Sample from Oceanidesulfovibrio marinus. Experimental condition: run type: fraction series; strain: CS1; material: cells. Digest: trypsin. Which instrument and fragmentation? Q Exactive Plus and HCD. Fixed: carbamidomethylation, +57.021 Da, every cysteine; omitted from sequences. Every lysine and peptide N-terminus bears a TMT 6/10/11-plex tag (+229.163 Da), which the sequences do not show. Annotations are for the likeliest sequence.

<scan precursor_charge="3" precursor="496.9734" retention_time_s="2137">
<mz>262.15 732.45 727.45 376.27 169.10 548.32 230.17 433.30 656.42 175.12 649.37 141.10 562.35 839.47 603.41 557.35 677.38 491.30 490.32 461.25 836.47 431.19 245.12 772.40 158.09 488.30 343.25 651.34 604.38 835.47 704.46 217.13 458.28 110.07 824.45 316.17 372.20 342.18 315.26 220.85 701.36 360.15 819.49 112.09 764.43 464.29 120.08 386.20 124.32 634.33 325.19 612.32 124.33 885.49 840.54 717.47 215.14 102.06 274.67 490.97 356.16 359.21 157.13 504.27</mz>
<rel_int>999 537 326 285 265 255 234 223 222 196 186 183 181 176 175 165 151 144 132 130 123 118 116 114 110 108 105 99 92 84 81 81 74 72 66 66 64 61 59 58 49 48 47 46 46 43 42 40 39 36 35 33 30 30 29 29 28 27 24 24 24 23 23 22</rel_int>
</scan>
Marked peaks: y1+ +K 376.27, y2+ +G 433.30, y3+ +D 548.32, y3++ 274.67, y4+ +T 649.37, y4++ 325.19, b1+ +E 359.21, b2+ +V 458.28, b3+ +V 557.35, b4+ +V 656.42, b5+ +A 727.45, b6+ +I 840.54, p-H2O+++ 490.97, p-NH3+++ 491.30, imm E 102.06, cleaved tag 230.17
Best candidate: EVVVAITDGK
Estimated probability: 0.99
Modified residues: only the fixed ones
Calculated mass: 1487.8965 Da
Mass error: +1.3 ppm
Bonds covered: 9 of 9
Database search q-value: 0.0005
Protein: YjbQ family protein (DQK91_00015, A0A6P1ZP61)
Organism: Oceanidesulfovibrio marinus
Residues the ladder does not order: none
Looks chimeric with: DPSTAALLDK/3 at m/z 496.96, with y3+ 604.38, b5+ 701.36, y4+ 717.47, b6+ 772.40, b7+ 885.49